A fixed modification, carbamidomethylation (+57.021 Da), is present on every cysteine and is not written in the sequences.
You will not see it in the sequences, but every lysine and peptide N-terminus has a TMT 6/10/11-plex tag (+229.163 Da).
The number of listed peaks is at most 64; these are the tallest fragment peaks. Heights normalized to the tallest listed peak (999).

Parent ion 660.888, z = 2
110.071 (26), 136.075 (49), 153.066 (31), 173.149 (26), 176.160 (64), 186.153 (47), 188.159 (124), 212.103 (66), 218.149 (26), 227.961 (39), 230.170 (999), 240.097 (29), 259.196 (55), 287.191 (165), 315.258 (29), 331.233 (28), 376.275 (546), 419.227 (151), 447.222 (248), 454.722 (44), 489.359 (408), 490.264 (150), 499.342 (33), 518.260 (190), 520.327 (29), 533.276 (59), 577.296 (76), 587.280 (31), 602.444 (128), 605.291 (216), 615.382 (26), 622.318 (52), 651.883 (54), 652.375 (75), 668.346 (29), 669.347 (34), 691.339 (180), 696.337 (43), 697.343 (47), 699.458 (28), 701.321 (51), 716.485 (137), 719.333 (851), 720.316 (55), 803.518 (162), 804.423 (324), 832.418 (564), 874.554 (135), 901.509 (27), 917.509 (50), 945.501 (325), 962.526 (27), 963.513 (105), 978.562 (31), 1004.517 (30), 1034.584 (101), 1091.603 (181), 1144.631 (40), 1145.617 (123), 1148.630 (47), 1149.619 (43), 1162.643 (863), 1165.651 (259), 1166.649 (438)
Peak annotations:
230.170: tag ion
259.196: a1
287.191: b1
376.275: y1
419.227: a2
447.222: b2
489.359: y2
490.264: a3
518.260: b3
577.296: a4
587.280: b4-H2O
602.444: y3
605.291: b4
651.883: parent-H2O++
652.375: parent-NH3++
691.339: a5
699.458: y4-NH3
701.321: b5-H2O
716.485: y4
719.333: b5
803.518: y5
804.423: a6
832.418: b6
874.554: y6
917.509: a7
945.501: b7
1034.584: y7
Proposed peptide: GCASNILK [0.99]
Modifications: only the fixed ones
Formula: C51[13C]8H103N13[15N]2O16S
Calculated monoisotopic mass: 1319.7637 Da
Intensity explained: 66%
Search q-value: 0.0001
Residues whose order the peaks leave open: none

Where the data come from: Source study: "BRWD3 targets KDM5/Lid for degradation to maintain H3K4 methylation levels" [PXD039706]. Organism(s): Drosophila melanogaster. The study asks how the Cul4-DDB1 substrate receptor BRWD3 controls H3K4 methylation in Drosophila. Anti-HA immunoprecipitates from embryos expressing BRWD3-HA and from Oregon-R control embryos (three biological replicates each) were TMT-labelled, pooled and analysed together to find BRWD3 interactors. The sample: material: embryos; time: 18-24 h after egg laying; extract: anti-HA immunoprecipitation; mixed conditions: BRWD3-HA IP and Oregon-R control IP, 3 replicates each. The peptides result from digestion with trypsin. For these measurements the instrument was Orbitrap Fusion and fragmentation was done by HCD.